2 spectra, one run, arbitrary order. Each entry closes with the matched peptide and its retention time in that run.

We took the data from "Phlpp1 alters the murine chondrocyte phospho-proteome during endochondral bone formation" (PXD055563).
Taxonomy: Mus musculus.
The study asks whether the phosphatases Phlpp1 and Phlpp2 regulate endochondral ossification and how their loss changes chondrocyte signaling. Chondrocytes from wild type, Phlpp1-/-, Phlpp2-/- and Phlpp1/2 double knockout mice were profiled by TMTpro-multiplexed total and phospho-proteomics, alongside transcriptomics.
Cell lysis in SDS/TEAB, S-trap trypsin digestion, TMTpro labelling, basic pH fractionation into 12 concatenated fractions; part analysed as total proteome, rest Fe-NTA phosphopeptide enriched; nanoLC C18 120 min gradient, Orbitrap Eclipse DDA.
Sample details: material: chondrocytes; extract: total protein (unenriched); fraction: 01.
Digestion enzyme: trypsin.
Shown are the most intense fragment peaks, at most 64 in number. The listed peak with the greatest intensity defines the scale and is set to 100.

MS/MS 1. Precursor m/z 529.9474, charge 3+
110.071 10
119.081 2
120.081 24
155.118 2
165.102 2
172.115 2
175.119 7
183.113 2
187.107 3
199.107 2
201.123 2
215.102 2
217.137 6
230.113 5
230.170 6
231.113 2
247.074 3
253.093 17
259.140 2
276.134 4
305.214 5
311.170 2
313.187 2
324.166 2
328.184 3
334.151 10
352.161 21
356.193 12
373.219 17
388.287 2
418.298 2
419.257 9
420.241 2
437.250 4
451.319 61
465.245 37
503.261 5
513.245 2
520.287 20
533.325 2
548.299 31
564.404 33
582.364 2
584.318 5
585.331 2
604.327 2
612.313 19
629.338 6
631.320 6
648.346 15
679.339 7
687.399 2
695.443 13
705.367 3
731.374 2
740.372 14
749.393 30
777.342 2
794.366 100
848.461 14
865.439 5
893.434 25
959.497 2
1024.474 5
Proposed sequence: HDVLFQVTQFPTR 0.99
Identified fragments:
175.119  y1
373.219  y3
520.287  y4
648.346  y5
749.393  y6
848.461  y7
253.093  b2
352.161  b3
465.245  b4
612.313  b5
740.372  b6
259.140  y2-NH3
356.193  y3-NH3
503.261  y4-NH3
631.320  y5-NH3
959.497  y8-NH3
334.151  b3-H2O
324.166  a3
437.250  a4
584.318  a5
183.113  int(VT-H2O)
187.107  int(DV-CO)
199.107  int(PT)
201.123  int(VT)
215.102  int(DV)
230.113  int(TQ)
276.134  int(FQ)
328.184  int(DVL)
110.071  H immonium
120.081  F immonium
tR = 81.1 min

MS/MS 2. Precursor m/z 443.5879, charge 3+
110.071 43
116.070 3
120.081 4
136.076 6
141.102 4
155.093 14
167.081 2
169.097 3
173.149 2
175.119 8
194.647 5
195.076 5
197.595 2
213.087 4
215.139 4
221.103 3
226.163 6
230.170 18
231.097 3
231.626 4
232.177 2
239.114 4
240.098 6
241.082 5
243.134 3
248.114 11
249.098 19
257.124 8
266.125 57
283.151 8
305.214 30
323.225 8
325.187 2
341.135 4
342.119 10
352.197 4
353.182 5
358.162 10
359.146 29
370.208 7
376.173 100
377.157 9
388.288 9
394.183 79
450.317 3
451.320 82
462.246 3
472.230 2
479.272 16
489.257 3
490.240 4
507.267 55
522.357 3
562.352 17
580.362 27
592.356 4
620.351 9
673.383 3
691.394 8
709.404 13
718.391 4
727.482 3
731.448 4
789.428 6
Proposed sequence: HQQLLEEK[TMTpro] 0.99
Identified fragments:
451.320  y1
226.163  y1++
580.362  y2
709.404  y3
266.125  b2
394.183  b3
197.595  b3++
507.267  b4
620.351  b5
562.352  y2-H2O
691.394  y3-H2O
248.114  b2-H2O
249.098  b2-NH3
376.173  b3-H2O
377.157  b3-NH3
489.257  b4-H2O
490.240  b4-NH3
479.272  a4
592.356  a5
215.139  int(LE-CO)
243.134  int(LE)
257.124  int(QQ)
370.208  int(QQL)
110.071  H immonium
305.214  whole tag
tR = 39.4 min